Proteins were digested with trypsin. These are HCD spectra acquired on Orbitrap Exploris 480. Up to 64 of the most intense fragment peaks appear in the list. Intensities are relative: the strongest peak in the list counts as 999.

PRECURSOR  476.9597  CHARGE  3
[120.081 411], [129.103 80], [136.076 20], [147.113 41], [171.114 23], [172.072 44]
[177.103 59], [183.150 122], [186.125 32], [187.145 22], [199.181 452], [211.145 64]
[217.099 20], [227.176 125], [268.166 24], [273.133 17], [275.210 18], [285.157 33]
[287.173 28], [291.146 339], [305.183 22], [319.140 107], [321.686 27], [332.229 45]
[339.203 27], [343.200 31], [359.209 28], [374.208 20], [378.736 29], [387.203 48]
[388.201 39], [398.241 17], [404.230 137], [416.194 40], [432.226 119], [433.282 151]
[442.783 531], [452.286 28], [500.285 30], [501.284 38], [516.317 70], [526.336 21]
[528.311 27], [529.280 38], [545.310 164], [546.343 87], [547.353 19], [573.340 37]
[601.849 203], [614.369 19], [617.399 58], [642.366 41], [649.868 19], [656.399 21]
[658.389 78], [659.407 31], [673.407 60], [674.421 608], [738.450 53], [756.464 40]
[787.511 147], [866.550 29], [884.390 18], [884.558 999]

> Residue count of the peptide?
Peptide length = 15 residues.

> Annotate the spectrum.
120.08 -> imm. F, 129.10 -> y1-H2O, 147.11 -> y1, 171.11 -> internal LG, 172.07 -> internal GGG, 183.15 -> internal PI-CO, 186.13 -> internal GK, 199.18 -> a2, 211.15 -> internal PI, 227.18 -> b2, 268.17 -> internal PIG, 275.21 -> y2, 285.16 -> internal LGGG, 287.17 -> internal TGK, 319.14 -> internal GGGF, 332.23 -> y3, 339.20 -> internal PIGA, 343.20 -> internal GAIT, 398.24 -> b5, 433.28 -> y4, 442.78 -> y9++, 452.29 -> internal PIGAI, 516.32 -> y10++, 545.31 -> b6, 573.34 -> y12++, 601.85 -> y13++, 614.37 -> a7, 617.40 -> y6, 642.37 -> b7, 658.39 -> y14++, 674.42 -> y7, 787.51 -> y8, 866.55 -> y9-H2O, 884.56 -> y9

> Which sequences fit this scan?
{"ILGGGFPIGAITGKK": "confident, 99%"}

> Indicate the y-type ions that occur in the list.
y1, y2, y3, y4, y6, y7, y8, y9, y10, y12, y13 and y14.

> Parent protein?
Glutamate-1-semialdehyde 2,1-aminomutase (hemL, Q6M0P5, Methanococcus maripaludis), residues 269 to 283.

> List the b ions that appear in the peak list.
b2, b5, b6 and b7.

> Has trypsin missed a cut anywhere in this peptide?
Missed cleavage count: 1; located after K14.